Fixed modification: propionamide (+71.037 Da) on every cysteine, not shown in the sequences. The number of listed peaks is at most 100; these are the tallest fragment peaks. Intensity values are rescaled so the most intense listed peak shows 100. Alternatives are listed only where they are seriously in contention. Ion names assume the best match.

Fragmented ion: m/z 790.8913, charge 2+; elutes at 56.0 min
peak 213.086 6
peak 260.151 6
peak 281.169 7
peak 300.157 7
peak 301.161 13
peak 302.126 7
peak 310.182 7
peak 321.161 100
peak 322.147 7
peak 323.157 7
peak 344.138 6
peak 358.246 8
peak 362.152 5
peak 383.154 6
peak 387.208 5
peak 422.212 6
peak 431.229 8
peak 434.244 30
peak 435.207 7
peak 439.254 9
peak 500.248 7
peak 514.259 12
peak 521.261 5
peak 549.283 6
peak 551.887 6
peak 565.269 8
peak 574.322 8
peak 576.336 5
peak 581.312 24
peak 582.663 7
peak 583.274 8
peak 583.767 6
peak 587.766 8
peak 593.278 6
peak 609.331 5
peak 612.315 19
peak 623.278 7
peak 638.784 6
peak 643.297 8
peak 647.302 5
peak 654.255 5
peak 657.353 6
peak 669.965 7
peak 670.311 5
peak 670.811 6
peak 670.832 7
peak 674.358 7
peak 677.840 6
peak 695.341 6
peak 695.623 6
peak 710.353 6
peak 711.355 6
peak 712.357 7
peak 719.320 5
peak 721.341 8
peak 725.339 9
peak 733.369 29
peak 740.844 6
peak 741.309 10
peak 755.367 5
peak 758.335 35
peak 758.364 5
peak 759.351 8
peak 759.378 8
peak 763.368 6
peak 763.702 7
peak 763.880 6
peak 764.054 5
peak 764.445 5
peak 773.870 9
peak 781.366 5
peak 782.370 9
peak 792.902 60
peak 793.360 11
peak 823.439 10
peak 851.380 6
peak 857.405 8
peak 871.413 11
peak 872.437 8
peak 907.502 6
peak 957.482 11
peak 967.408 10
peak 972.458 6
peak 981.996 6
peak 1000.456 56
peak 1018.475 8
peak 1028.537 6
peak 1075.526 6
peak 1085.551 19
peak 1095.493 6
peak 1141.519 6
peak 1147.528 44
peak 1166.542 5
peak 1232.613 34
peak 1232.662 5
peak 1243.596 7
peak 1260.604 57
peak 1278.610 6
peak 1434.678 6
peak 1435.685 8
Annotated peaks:
- y2 +CK, 321.161
- y3 +I, 434.244
- y4 +F, 581.312
- y5 +E, 710.353
- y6 +I, 823.439
- y9²⁺ +RED, 612.315
- y11²⁺ +IE, 733.369
- b4, 514.259
- b5 +E, 643.297
- b6 +D, 758.335
- b7 +I, 871.413
- b8 +E, 1000.456
- b9 +F, 1147.528
- b10 +I, 1260.604
- b11 +C, 1434.678
- b6-NH3, 741.309
- b9-H2O²⁺, 565.269
- b10-NH3, 1243.596
- a8, 972.458
- a10, 1232.613
- prec-NH3²⁺, 782.370
- internal FIC, 435.207
- b11 isotope, 1435.685
Leading candidate: DIEREDIEFICK (secure)
Mods: only the fixed ones; Molecular formula: C68H109N17O24S; Calculated mass: 1579.7552 Da; Precursor error: +8.1 ppm; Share of listed intensity explained: 48%; Bonds covered: 10 of 11; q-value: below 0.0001; Protein: T-complex protein 1 subunit delta (CCT4, P50991); Position in protein: 327-338; Protein's organism: Homo sapiens; Neutral mass: 1579.768 Da; Order not fixed by the main ion series: I2-E3

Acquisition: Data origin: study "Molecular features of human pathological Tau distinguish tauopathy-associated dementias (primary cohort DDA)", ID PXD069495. Sampled organism(s): Homo sapiens. Sample conditions: material: cerebral cortex; clinical group: chronic traumatic encephalopathy; extract: sarkosyl-insoluble fraction. The proteins were cleaved with trypsin. Measured on timsTOF Pro.